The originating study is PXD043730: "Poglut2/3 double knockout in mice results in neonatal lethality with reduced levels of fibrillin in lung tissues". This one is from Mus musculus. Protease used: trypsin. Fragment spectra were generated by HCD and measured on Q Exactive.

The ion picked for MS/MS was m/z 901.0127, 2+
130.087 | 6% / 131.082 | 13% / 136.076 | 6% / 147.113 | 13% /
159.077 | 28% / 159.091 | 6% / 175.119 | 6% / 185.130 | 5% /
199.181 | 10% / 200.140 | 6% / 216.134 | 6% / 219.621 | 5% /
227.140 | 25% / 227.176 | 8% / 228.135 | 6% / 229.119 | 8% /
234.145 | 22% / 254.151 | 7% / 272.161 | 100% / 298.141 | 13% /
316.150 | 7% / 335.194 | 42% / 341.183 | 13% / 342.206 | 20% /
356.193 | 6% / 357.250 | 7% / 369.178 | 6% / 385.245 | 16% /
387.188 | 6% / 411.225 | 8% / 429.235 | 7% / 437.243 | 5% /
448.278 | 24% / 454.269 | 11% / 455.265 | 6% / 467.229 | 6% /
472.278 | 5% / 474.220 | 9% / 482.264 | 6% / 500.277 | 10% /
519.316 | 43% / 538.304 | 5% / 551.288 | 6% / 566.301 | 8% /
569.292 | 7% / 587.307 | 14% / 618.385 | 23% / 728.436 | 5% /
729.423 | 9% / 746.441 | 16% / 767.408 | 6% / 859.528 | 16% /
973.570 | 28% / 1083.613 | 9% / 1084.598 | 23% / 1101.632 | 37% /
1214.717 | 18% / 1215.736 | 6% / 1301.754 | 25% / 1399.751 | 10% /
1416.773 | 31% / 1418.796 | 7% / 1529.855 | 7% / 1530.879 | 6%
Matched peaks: 147.113 is y1+, 234.145 is y2+, 335.194 is y3+, 448.278 is y4+, 519.316 is y5+, 618.385 is y6+, 746.441 is y7+, 859.528 is y8+, 973.570 is y9+, 1101.632 is y10+, 1214.717 is y11+, 1301.754 is y12+, 1416.773 is y13+, 1529.855 is y14+, 159.077 is b2+, 272.161 is b3+, 385.245 is b4+, 500.277 is b5+, 587.307 is b6+, 130.087 is y1-NH3+, 216.134 is y2-H2O+, 728.436 is y7-H2O+, 729.423 is y7-NH3+, 1083.613 is y10-H2O+, 1084.598 is y10-NH3+, 1399.751 is y13-NH3+, 254.151 is b3-H2O+, 482.264 is b5-H2O+, 569.292 is b6-H2O+, 131.082 is a2+, 357.250 is a4+, 472.278 is a5+, 185.130 is int(AL), 199.181 is int(LL-CO), 200.140 is int(NL-CO), 227.176 is int(LL), 228.135 is int(NL), 229.119 is int(LD), 298.141 is int(LDS-H2O), 316.150 is int(LDS), 342.206 is int(LLD), 356.193 is int(IQN), 429.235 is int(LLDS), 455.265 is int(NLQV)
Top candidate: SALLDSIQNLQVALTSK (high, 99%)
Mods: none
Mass error: +6.4 ppm
Intensity explained: 82%
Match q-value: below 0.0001
Organism: Mus musculus
Order not fixed by the main ion series: S1-A2